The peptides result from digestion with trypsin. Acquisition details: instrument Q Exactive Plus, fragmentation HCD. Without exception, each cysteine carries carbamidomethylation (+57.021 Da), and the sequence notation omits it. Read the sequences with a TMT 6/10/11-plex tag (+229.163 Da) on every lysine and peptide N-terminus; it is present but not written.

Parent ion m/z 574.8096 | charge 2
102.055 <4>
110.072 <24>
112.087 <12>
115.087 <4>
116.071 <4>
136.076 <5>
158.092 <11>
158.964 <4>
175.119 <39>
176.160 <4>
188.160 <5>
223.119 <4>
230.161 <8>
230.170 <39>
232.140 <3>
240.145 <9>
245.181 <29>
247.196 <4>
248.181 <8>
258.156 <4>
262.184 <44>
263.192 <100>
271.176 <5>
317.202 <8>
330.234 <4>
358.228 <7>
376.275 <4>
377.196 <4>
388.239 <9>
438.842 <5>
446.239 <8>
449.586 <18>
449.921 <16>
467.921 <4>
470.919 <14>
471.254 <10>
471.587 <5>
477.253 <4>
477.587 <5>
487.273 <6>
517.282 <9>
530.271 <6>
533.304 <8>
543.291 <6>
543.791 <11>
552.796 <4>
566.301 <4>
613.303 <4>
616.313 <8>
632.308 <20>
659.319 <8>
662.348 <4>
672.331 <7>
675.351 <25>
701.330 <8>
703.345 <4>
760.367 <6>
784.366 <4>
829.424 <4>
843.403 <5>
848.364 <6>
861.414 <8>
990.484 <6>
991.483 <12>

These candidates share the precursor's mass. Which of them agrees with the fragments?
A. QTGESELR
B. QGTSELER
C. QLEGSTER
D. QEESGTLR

(D)

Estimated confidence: 0.99
Marked peaks: 230.17 intact tag, 175.12 y1, 675.35 a4, 112.09 imm R-NH3, 158.09 y1-NH3, 616.31 b3, 533.30 y5, 861.41 b6, 358.23 b1, 760.37 b5, 487.27 b2, 843.40 b6-H2O, 271.18 y2-NH3, 102.06 imm E, 662.35 y6, 566.30 precursor-NH3++, 330.23 a1, 703.35 b4